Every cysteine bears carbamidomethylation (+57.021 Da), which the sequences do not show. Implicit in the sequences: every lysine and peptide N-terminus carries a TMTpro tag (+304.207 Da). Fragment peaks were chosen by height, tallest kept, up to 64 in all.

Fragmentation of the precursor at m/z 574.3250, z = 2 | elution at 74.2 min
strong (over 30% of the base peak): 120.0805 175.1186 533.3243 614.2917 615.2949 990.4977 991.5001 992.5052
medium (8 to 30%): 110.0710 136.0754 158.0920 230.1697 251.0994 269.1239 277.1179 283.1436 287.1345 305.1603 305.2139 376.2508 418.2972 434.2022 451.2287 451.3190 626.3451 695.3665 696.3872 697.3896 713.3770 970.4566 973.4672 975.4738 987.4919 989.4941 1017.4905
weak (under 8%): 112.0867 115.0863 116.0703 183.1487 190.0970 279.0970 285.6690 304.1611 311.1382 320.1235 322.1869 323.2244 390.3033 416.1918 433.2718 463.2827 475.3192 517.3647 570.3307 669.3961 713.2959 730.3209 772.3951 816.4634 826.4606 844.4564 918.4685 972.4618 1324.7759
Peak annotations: y1 +R 175.1186, y2 +F 322.1869, y6 772.3951, b1 +A 376.2508, b2 +S 463.2827, b3 +Y 626.3451, b4 +S 713.3770, b5 +L 826.4606, y1-NH3 158.0920, y2-NH3 305.1603, b4-H2O 695.3665, immonium R-NH3 112.0867, immonium F 120.0805, immonium Y 136.0754, tag ion 305.2139
Assignment: ASYSLFR
Confidence: confident
PTMs: only the fixed ones; Calculated mass: 1146.6358 Da; Share of listed intensity explained: 27%; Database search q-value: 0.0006; Order not fixed by the main ion series: none

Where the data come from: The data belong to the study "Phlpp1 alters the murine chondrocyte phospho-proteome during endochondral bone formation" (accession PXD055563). The sample analysed here came from Mus musculus. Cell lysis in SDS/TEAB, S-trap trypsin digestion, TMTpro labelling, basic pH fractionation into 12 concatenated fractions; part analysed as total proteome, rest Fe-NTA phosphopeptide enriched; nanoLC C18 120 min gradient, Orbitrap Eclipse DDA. Recorded for this sample: material: chondrocytes; extract: total protein (unenriched); fraction: 12. Digestion: trypsin.